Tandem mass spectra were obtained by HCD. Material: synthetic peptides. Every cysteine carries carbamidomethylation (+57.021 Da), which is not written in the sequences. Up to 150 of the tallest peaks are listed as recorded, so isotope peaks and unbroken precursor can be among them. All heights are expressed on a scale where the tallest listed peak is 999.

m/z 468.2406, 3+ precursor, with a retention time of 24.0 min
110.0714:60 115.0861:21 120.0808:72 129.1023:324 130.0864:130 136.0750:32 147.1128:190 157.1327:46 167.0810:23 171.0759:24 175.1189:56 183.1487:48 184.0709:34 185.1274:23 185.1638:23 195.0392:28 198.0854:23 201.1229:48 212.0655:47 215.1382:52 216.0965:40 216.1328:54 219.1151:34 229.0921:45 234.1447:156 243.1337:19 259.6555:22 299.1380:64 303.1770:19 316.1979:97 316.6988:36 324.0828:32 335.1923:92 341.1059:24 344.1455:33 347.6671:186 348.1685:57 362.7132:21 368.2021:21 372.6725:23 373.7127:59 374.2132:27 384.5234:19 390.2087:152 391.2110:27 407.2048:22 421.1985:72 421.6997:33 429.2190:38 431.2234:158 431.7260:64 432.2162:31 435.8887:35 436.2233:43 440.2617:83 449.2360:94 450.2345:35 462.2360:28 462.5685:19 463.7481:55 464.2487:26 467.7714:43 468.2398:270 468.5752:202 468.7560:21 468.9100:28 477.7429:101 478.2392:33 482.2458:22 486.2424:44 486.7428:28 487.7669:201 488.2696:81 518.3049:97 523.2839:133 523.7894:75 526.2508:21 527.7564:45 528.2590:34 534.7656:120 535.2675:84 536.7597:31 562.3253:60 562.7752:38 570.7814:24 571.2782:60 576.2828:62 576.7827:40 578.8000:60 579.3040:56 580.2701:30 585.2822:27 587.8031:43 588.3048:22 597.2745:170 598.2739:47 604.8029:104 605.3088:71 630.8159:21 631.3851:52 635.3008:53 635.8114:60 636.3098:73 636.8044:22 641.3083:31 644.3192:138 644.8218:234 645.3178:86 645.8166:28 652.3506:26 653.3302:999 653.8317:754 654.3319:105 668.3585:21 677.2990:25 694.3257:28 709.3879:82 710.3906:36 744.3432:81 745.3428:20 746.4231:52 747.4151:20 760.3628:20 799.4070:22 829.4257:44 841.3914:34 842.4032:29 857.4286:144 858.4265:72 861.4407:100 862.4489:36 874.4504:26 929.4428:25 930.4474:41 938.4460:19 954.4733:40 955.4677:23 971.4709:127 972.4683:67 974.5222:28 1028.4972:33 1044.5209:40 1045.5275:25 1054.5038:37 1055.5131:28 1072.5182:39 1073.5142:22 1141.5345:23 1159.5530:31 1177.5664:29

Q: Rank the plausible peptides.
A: PPNRNDFLNTSK (0.99)

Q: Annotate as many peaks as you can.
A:
- immonium F, 120.0808
- y1-H2O, 129.1023
- y1-NH3, 130.0864
- y1, 147.1128
- internal NT-H2O, 198.0854
- internal NT, 216.0965
- y2-H2O, 216.1328
- y2, 234.1447
- y3, 335.1923
- b6(2+), 347.6671
- b6(2+) iso1, 348.1685
- internal PNR, 368.2021
- b7(2+), 421.1985
- b7(2+) iso1, 421.6997
- y4-H2O, 431.2234
- y11(3+), 435.8887
- y11(3+) iso1, 436.2233
- y4, 449.2360
- precursor-H2O(3+), 462.2360
- precursor-H2O(3+) iso1, 462.5685
- precursor(3+), 468.2398
- precursor(3+) iso1, 468.5752
- precursor(3+) iso2, 468.9100
- b8(2+), 477.7429
- internal PNRN, 482.2458
- b9-NH3(2+), 526.2508
- b9(2+), 534.7656
- b9(2+) iso1, 535.2675
- y5, 562.3253
- b10-H2O(2+), 576.2828
- b10-H2O(2+) iso1, 576.7827
- b10(2+), 585.2822
- internal PNRND, 597.2745
- internal PNRND iso1, 598.2739
- y10(2+), 604.8029
- y10(2+) iso1, 605.3088
- y11-H2O(2+), 644.3192
- y11-NH3(2+), 644.8218
- y11-NH3(2+) iso1, 645.3178
- y11-NH3(2+) iso2, 645.8166
- y11(2+), 653.3302
- y11(2+) iso1, 653.8317
- y11(2+) iso2, 654.3319
- b6-NH3, 677.2990
- b6, 694.3257
- y6, 709.3879
- y6 iso1, 710.3906
- internal PNRNDF, 744.3432
- internal PNRNDF iso1, 745.3428
- b7, 841.3914
- b8, 954.4733
Probable second peptide in the scan: NNEALDDLKSQR [z=3] - y1 175.1189, b2 229.0921, y2 303.1770, y3 390.2087, y4 518.3049, y5 631.3851, y7 861.4407, y8 974.5222